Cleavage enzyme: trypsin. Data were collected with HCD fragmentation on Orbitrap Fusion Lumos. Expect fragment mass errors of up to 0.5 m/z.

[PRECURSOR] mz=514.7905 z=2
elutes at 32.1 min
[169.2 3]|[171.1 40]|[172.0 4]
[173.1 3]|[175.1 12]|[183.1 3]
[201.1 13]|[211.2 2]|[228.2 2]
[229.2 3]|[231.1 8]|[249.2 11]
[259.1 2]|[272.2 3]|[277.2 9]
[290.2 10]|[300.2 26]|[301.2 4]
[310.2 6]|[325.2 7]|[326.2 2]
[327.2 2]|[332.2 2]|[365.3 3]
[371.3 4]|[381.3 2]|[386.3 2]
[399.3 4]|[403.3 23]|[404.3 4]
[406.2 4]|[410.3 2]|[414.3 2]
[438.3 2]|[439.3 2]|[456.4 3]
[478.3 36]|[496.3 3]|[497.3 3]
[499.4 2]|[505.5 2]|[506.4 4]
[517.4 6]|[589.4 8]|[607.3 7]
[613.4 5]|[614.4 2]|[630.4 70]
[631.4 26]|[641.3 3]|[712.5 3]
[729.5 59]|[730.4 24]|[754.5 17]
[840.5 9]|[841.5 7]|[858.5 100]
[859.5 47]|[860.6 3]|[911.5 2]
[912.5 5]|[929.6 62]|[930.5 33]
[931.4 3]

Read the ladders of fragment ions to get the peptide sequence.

The precursor's neutral mass is 1027.566 Da, given m/z 514.7905 and charge 2+.

For the y series, read from the C-terminus and start from water plus a proton (19.018):
y1 175.1: +156.1 = R
y2 290.2: +115.1 = D
y3 403.3: +113.1 = L/I
y5 630.4: +227.1 = a mass that would fit A + R, or K/Q + V, or L/I + N
y6 729.5: +99.1 = V
y7 858.5: +129.0 = E
y8 929.6: +71.1 = A
From the last y ion to the intact peptide (MH+): 99.0 = V

For the b series, read from the N-terminus and start from a proton (1.007):
b2 171.1: +170.1 = a mass that would fit A + V, or G + L/I
b3 300.2: +129.1 = E
b4 399.3: +99.1 = V

So far the sequence reads VAEV[gap 227.1]LDR, with masses in place of the unread parts. Mass does not tell L from I, so L stands for either.

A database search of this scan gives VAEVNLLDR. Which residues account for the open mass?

NL accounts for the 227.1 gap (calc. 227.127).
Total: 1027.566 Da calculated, 1027.566 Da from the precursor.

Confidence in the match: 99%
Annotated peaks: 858.5 = y7; 630.4 = y5; 929.6 = y8; 729.5 = y6; 859.5 = y7 M+1; 171.1 = b2; 930.5 = y8 M+1; 300.2 = b3; 631.4 = y5 M+1; 730.4 = y6 M+1; 403.3 = y3; 175.1 = y1; 290.2 = y2; 840.5 = y7-H2O; 613.4 = y5-NH3; 912.5 = y8-NH3; 404.3 = y3 M+1; 371.3 = a4; 399.3 = b4; 496.3 = b5-NH3; 365.3 = y6++; 712.5 = y6-NH3; 911.5 = y8-H2O; 386.3 = y3-NH3; 381.3 = b4-H2O; 614.4 = y5-NH3 M+1; 499.4 = y4-NH3